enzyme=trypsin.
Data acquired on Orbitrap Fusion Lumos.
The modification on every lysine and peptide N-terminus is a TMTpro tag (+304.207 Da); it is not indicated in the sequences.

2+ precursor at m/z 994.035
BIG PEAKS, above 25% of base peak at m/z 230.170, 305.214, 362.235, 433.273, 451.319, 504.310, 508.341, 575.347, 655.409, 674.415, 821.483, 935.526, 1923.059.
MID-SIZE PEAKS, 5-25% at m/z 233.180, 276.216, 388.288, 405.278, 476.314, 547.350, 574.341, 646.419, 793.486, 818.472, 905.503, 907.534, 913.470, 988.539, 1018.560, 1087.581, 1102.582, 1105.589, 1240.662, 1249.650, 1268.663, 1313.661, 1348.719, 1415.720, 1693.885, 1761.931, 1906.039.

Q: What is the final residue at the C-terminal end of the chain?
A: K = lysine.

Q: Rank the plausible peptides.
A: GAAAVFNM(+15.99)SYFGK [near certain]

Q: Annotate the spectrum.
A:
mz,ion
305.214,whole tag
362.235,b1
405.278,a2
433.273,b2
451.319,y1
476.314,a3
504.310,b3
508.341,y2
547.350,a4
575.347,b4
646.419,a5
655.409,y3
674.415,b5
793.486,a6
818.472,y4
821.483,b6
905.503,y5
907.534,a7
935.526,b7
988.539,y6-64
1018.560,b8-64
1102.582,y7-64
1105.589,b9-64
1249.650,y8-64
1268.663,b10-64
1313.661,y8
1348.719,y9-64
1415.720,b11-64

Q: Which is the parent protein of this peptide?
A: Sarcosine dehydrogenase, mitochondrial (Sardh, Q99LB7), residues 567 to 579.